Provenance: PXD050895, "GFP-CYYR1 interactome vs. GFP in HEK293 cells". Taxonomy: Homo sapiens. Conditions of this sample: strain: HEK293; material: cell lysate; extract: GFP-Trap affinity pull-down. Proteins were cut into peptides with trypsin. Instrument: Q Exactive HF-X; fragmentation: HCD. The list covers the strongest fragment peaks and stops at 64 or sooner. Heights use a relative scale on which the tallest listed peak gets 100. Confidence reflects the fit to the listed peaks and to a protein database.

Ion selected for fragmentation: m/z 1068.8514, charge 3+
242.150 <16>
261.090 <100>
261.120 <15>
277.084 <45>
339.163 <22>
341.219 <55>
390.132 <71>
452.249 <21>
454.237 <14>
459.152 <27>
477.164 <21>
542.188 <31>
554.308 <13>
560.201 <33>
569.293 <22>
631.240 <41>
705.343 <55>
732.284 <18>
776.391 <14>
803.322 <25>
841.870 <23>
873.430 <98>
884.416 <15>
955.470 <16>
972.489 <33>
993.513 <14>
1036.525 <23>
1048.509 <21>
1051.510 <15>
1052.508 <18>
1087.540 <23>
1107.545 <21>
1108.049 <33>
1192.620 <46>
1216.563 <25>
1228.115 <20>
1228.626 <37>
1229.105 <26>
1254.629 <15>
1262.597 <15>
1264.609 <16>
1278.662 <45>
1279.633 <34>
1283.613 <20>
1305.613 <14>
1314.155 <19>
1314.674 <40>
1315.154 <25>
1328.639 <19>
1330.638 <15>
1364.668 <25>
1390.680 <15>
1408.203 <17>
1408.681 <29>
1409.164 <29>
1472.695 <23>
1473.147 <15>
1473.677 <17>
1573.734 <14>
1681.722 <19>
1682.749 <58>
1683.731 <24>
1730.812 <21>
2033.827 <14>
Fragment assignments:
y7: 705.343
y8 +A: 776.391
y9 +P: 873.430
y10 +V: 972.489
y11 +D: 1087.540
y12 +E: 1216.563
y17: 1730.812
y20 2+ +ELV: 1036.525
y22 2+ +AA: 1107.545
y24 2+ +AV: 1192.620
y25 2+ +A: 1228.115
y26 2+ +T: 1278.662
y27 2+ +A: 1314.155
y29 2+ +ST: 1408.203
b2 +[Acetyl]-AM[Oxidation]: 261.090
b3 +E: 390.132
b4 +S: 477.164
y10-NH3: 955.470
b4-H2O: 459.152
b5-H2O: 560.201
b6-H2O: 631.240
b7-H2O: 732.284
b8-H2O: 803.322
internal-AAV: 242.150
internal-M[Oxidation]E: 277.084
y22 2+ isotope: 1108.049
y25 2+ isotope: 1228.626
First choice: [Acetyl]-AM[Oxidation]ESTATAAVAAELVSADKIEDVPAPSTSADK (0.99)
Molecular formula: C134H222N34O54S; Mass error: -2.1 ppm; Intensity explained: 53%; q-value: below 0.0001; Protein: Nuclear autoantigenic sperm protein (NASP, P49321); Protein positions: 2-33; Protein's organism: Homo sapiens; Neutral mass: 3203.532 Da; Residues whose order the peaks leave open: A1-M2, A9-V10, E13-V15, S16-I20, P26-K32